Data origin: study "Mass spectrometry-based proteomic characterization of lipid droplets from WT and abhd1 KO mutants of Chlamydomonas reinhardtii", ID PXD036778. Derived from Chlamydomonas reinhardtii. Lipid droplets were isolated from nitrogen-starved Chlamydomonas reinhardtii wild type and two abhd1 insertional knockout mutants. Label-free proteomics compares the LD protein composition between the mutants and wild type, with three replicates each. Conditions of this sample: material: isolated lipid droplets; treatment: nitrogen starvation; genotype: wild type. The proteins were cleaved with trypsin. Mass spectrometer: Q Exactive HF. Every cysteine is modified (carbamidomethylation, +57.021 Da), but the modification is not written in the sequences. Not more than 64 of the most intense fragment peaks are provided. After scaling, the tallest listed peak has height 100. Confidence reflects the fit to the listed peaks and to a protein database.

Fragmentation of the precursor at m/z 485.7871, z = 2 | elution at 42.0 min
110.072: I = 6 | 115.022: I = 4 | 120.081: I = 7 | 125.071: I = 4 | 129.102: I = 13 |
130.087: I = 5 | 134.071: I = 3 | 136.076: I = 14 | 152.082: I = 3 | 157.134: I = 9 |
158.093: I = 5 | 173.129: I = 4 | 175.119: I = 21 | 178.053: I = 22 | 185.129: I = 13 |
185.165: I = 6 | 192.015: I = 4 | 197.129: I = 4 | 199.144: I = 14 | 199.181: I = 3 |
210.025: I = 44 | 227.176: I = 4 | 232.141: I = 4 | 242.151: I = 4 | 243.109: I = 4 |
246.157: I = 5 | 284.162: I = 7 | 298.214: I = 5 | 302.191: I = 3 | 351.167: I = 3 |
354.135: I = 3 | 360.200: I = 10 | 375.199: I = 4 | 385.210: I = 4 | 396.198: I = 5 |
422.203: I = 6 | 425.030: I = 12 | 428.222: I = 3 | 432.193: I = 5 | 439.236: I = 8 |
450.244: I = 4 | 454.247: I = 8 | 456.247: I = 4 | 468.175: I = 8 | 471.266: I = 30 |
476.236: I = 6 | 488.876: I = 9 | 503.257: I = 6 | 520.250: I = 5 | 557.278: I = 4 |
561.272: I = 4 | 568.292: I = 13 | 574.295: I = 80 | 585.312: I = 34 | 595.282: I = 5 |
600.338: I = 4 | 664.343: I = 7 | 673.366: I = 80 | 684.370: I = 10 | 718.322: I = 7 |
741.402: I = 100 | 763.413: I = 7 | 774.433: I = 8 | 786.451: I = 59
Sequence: ALLVAQEAR
Chance of being right: 0.99
Modifications: none; Formula: C42H75N13O13; Bond coverage: 7 of 8; Source protein: Disease resistance R13L4/SHOC-2-like LRR domain-containing protein (CHLRE_04g231614v5, A0A2K3DUZ3); Protein positions: 99-107; Protein's organism: Chlamydomonas reinhardtii; Precursor neutral mass: 969.560 Da; Order taken from the database: A1-L2
Fragment assignments: [(157.134, "a2"), (158.093, "y1-NH3"), (175.119, "y1"), (185.129, "b2"), (246.157, "y2"), (298.214, "b3"), (375.199, "y3"), (503.257, "y4"), (574.295, "y5"), (673.366, "y6"), (786.451, "y7")]